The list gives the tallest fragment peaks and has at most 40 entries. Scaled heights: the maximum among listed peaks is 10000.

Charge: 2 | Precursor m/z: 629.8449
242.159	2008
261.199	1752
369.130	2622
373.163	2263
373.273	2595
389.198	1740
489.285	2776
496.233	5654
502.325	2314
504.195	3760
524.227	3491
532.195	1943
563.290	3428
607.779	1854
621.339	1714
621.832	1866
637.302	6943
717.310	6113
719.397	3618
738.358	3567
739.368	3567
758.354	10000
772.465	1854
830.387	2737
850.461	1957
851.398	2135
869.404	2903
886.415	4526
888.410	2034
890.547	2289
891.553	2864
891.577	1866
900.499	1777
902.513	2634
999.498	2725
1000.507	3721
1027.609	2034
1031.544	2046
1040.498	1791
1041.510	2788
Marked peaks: 373.273 is y3 +LLK, 369.130 is b3 +C[+57.0215]AH, 532.195 is b4 +Y, 758.354 is b6 +LI, 886.415 is b7 +Q, 999.498 is b8 +L, 504.195 is a4, 621.339 is precursor-NH3++
Top candidate: C[+57.0215]AHYLIQLLK
Confidence in the match: confident
Not ruled out: nothing close
Formula: C58H95N15O14S
Share of listed intensity explained: 25%
Bond coverage: 5 of 9
Precursor neutral mass: 1257.675 Da
Cleavage: one end was not made by the enzyme
Residues the ladder does not order: C1-H3, L9-K10

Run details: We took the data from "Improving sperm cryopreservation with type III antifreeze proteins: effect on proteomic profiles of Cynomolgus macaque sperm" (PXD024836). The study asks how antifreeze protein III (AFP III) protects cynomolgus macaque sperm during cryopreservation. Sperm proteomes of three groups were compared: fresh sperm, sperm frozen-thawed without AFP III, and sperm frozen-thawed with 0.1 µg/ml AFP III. Sample conditions: organism: Macaca fascicularis; material: sperm. Peptides were generated by digestion with trypsin. Acquisition was done on timsTOF Pro.